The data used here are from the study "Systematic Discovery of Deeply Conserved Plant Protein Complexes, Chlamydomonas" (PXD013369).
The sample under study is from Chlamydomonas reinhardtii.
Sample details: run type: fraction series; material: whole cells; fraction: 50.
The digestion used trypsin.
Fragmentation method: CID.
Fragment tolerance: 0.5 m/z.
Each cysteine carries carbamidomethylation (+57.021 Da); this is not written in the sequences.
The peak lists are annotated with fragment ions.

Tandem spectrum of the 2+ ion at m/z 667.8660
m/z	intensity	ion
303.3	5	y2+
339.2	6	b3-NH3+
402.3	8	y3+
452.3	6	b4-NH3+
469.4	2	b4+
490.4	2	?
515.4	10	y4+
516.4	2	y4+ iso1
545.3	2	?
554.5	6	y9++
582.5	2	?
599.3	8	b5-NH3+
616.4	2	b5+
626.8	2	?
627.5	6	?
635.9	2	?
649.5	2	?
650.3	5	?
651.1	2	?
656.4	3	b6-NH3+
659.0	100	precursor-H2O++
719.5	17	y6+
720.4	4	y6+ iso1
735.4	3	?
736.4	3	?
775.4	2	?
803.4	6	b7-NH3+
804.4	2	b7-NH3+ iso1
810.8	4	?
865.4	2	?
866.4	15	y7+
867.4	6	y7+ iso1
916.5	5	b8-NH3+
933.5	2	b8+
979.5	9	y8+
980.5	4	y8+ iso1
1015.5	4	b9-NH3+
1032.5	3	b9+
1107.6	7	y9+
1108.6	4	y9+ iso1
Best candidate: QVQIM[Oxidation]GFLVQR
Reliability: 0.99
Chemical formula: C59H99N17O16S
Precursor error: -0.1 ppm
Share of listed intensity explained: 86%
Cleavages seen: 7 of 10
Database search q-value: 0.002
Precursor neutral mass: 1333.717 Da